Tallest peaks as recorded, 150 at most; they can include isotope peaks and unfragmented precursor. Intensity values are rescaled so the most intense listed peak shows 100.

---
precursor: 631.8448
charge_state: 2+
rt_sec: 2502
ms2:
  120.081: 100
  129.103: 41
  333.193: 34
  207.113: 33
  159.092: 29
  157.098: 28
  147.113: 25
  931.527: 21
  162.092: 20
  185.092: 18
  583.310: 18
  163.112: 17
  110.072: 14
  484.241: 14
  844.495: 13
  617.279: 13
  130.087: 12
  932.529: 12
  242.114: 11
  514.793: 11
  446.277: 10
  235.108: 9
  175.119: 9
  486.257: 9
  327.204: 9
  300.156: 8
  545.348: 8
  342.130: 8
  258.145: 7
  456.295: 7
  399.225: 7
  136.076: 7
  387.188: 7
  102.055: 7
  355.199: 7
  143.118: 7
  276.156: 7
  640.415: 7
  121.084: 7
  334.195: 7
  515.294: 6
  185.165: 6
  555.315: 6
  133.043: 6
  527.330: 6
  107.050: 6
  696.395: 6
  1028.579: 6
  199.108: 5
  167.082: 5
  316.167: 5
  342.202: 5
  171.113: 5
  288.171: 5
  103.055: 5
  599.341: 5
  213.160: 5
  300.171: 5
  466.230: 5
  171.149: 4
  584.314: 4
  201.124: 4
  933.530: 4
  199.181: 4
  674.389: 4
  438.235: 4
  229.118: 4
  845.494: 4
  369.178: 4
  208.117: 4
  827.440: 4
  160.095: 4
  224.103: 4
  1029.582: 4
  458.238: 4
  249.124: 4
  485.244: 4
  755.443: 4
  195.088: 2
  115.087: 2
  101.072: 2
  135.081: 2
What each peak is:
y1	147.113
y2	333.193
y3	446.277
y4	545.348
y5	674.389
y7	844.495
y8	931.527
y9	1028.579
y9²⁺	514.793
b2	235.108
y1-H2O	129.103
y1-NH3	130.087
y2-NH3	316.167
a2	207.113
int. GL-CO	143.118
int. SP-CO	157.098
int. SP-H2O	167.082
int. GL	171.113
int. SP	185.092
int. VI-CO	185.165
int. EV-CO	201.124
int. VI	213.160
int. PSG-H2O	224.103
int. EV	229.118
int. PSG	242.114
int. SGL	258.145
int. GLE	300.156
int. IW	300.171
int. LEV	342.202
int. PSGL	355.199
int. SGLE	387.188
int. GLEV	399.225
int. PSGLE	484.241
int. PSGLEV	583.310
E immonium	102.055
F immonium	120.081
W immonium	159.092
F immonium+i	121.084
W immonium+i	160.095
a2+i	208.117
y2+i	334.195
int. PSGLE+i	485.244
y9²⁺+i	515.294
int. PSGLEV+i	584.314
y7+i	845.494
y8+i	932.529
y8+2i	933.530
y9+i	1029.582
Interpretation: FSPSGLEVIWK
Assignment confidence: 0.99
Calculated monoisotopic mass: 1261.6707 Da | Precursor error: +3.5 ppm | Matched intensity: 73% | Precursor neutral mass: 1261.675 Da | Order not shown by the fragments: F1-S2, G5-L6

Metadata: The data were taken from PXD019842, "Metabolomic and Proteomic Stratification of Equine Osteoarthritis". The sample is from Equus caballus. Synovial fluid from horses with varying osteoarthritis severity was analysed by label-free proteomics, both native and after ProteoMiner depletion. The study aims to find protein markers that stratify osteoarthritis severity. Peptides were produced with trypsin as the protease. Recorded on Q Exactive.